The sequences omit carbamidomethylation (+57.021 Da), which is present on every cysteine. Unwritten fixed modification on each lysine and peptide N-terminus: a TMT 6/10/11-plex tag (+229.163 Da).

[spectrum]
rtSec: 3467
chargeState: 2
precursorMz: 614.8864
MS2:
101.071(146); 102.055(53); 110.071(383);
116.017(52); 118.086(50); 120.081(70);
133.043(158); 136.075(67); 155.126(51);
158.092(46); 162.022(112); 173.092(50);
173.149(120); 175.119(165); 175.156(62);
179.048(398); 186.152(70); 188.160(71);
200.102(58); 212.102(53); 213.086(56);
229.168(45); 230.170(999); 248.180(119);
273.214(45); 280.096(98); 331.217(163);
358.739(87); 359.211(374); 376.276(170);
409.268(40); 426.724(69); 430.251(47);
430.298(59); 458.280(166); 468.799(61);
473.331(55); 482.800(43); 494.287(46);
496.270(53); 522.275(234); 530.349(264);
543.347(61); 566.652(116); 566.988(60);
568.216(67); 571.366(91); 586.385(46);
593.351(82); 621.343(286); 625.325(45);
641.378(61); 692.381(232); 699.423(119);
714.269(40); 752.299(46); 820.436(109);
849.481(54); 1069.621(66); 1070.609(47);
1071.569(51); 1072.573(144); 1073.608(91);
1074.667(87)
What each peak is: 376.276 -> y1 +K, 530.349 -> y3 +PG, 359.211 -> b1 +E, 458.280 -> b2 +V, 571.366 -> b3 +I, 699.423 -> b4 +Q, 641.378 -> y4-17, 331.217 -> a1, 101.071 -> Q immonium, 102.055 -> E immonium, 230.170 -> cleaved tag
Best hit: EVIQPGK (high, 95%)
PTMs: only the fixed ones
Formula: C50[13C]8H99N11[15N]2O15
Monoisotopic mass: 1227.7593 Da
Mass error: -0.8 ppm
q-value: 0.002
Source protein: VWFD domain-containing protein (F6WJD5)
Position in protein: 702-708
Neutral mass: 1227.758 Da

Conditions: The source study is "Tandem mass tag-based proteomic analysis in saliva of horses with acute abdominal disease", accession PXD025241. Sample from Equus caballus. Recorded for this sample: material: saliva; mixed conditions: acute abdominal disease and healthy horses with pooled internal standard. Proteins were digested with trypsin. Data were collected on Q Exactive Plus.